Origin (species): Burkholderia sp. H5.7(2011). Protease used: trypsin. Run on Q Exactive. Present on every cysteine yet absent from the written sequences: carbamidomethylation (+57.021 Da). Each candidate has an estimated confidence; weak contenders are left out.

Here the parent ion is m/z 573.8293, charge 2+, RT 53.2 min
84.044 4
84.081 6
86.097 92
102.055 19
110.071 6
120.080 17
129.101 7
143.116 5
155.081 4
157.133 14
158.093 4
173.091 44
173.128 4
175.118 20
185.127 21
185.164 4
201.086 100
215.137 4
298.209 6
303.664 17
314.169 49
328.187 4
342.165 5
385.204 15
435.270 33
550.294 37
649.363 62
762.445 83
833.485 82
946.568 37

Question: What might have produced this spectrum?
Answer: AELALVDLFR
Confidence: high, 99%
Alternatives: none

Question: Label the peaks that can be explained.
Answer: 201.086 (b(2)), 86.097 (imm. L/I), 762.445 (y(6)), 833.485 (y(7)), 649.363 (y(5)), 314.169 (b(3)), 173.091 (a(2)), 550.294 (y(4)), 946.568 (y(8)), 435.270 (y(3)), 185.127 (int LA), 175.118 (y(1)), 102.055 (imm. E), 120.080 (imm. F), 385.204 (b(4)), 157.133 (int LA-CO), 298.209 (int LAL), 328.187 (int LVD), 158.093 (y(1)-NH3), 84.044 (imm. E-H2O)